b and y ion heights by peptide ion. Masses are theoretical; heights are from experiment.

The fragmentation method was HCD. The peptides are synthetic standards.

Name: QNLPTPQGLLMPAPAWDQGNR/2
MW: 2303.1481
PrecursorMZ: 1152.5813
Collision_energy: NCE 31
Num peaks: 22
175.119 44 y1
243.109 214 b2
346.183 24 y3
356.193 180 b3
474.242 268 y4
554.293 19 b5
589.269 74 y5
775.348 47 y6
875.938 118 y16++
943.438 258 y8
974.989 59 y18++
1014.475 52 y9
1031.531 41 y19++
1088.552 15 y20++
1111.528 999 y10
1193.635 22 b11
1242.568 271 y11
1355.652 202 y12
1468.737 23 y13
1525.758 92 y14
1750.869 106 y16
1948.970 47 y18

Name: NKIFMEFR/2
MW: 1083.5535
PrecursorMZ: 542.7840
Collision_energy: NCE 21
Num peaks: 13
175.119 34 y1
243.145 507 b2
322.187 185 y2
356.229 520 b3
451.230 42 y3
485.763 135 y7++
503.298 87 b4
582.270 123 y4
634.338 17 b5
729.339 956 y5
763.381 109 b6
842.423 999 y6
910.449 18 b7

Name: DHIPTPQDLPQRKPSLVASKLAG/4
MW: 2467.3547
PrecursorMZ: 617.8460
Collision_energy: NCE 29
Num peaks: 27
147.076 59 y2
253.093 999 b2
260.160 21 y3
366.177 743 b3
388.255 21 y4
395.198 15 b7++
452.712 31 b8++
463.230 98 b4
471.785 25 y10++
475.287 49 y5
484.628 100 y14+++
509.254 16 b9++
522.323 115 y15+++
560.665 17 y16+++
564.278 161 b5
635.702 543 y18+++
645.393 45 y7
669.385 62 y19+++
701.736 617 y20+++
726.438 314 y14++
737.074 20 b20+++
739.430 188 y21+++
782.980 56 y15++
840.494 104 y16++
904.416 101 b8
953.049 198 y18++
1003.573 29 y19++

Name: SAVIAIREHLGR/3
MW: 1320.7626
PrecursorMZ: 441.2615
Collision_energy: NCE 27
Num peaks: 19
159.076 152 b2
175.119 15 y1
232.140 7 y2
241.645 3 y4++
258.145 95 b3
345.224 11 y3
371.229 9 b4
384.217 17 y6++
440.759 91 y7++
442.266 5 b5
476.278 600 y8++
482.283 14 y4
489.280 1 b9++
532.820 999 y9++
582.354 790 y10++
611.326 10 y5
617.873 75 y11++
767.427 1 y6
840.494 1 b8

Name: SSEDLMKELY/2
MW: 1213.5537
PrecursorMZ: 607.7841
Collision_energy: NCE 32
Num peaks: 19
175.071 393 b2
182.081 999 y1
295.165 174 y2
304.114 59 b3
396.184 13 b7++
419.141 328 b4
424.208 22 y3
460.705 36 b8++
532.225 201 b5
552.303 399 y4
663.265 150 b6
683.343 339 y5
791.360 72 b7
796.427 139 y6
911.454 207 y7
920.403 737 b8
1033.487 242 b9
1040.497 96 y8
1127.529 14 y9

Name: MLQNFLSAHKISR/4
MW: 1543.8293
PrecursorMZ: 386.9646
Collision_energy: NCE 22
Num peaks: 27
175.119 10 y1
245.132 25 b2
252.169 5 y4++
262.151 11 y2
266.824 25 y7+++
304.519 13 y8+++
320.698 146 y5++
353.542 18 y9+++
356.217 57 y6++
373.190 49 b3
375.235 41 y3
399.733 999 y7++
428.569 57 b11+++
434.242 17 y11+++
456.275 446 y8++
471.937 35 y12+++
487.233 142 b4
503.330 65 y4
529.809 44 y9++
586.830 45 y10++
634.302 122 b5
640.389 18 y5
642.350 19 b11++
650.860 8 y11++
711.426 5 y6
747.386 2 b6
798.458 7 y7